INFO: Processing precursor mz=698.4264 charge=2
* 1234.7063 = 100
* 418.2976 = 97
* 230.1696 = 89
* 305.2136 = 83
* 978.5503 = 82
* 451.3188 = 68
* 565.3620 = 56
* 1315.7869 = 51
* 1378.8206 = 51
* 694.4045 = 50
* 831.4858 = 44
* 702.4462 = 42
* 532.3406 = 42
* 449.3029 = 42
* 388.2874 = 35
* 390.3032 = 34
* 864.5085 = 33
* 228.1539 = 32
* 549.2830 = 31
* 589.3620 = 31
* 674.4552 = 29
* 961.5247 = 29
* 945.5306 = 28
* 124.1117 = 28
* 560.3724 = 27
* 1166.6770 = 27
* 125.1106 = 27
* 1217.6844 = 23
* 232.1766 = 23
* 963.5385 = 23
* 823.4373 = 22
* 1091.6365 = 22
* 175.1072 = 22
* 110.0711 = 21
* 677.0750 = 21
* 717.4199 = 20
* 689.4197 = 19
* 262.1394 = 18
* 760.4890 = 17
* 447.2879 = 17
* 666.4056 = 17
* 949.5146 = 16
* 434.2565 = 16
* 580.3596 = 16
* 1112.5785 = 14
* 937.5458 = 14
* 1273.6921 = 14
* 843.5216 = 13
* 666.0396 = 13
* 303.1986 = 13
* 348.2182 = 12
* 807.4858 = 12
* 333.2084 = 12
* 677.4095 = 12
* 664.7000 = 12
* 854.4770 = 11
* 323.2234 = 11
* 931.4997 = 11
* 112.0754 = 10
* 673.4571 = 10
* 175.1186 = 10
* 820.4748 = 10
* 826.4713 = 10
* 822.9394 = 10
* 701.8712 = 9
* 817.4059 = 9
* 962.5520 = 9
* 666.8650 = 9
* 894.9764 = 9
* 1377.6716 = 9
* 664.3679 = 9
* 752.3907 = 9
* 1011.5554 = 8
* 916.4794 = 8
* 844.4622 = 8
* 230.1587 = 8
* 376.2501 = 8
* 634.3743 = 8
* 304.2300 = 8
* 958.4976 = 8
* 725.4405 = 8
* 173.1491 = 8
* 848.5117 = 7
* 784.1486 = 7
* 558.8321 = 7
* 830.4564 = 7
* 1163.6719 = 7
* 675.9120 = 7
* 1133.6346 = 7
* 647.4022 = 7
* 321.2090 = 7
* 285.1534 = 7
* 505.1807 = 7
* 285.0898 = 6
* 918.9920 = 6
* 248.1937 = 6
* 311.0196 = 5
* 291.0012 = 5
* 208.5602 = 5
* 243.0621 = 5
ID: (+304.21)-LNGLENK(+304.21), 0.99
Modifications: a TMTpro tag on the N-terminus and a TMTpro tag on K7; Formula: C49[13C]14H108N12[15N]4O18; Share of listed intensity explained: 37%; Protein match: Osteopetrosis-associated transmembrane protein 1 (Ostm1, Q8BGT0); Position in protein: 245-251; Precursor neutral mass: 1394.838 Da; Residues the ladder does not order: none
Peak labels:
285.1534: int(NGL)
305.2136: whole tag
390.3032: a1
418.2976: b1
451.3188: y1
532.3406: b2
565.3620: y2
589.3620: b3
674.4552: a4
689.4197: p-H2O++
694.4045: y3
702.4462: b4
807.4858: y4
831.4858: b5
864.5085: y5
945.5306: b6
961.5247: y6-NH3
978.5503: y6

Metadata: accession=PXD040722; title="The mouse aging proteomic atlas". Source species: Mus musculus. Conditions of this sample: strain: C57BL/6J; genotype: wild type; mixed in run: ages 6, 15, 24 and 30 months. Proteins were subjected to digestion with trypsin. Instrument: Orbitrap Fusion Lumos.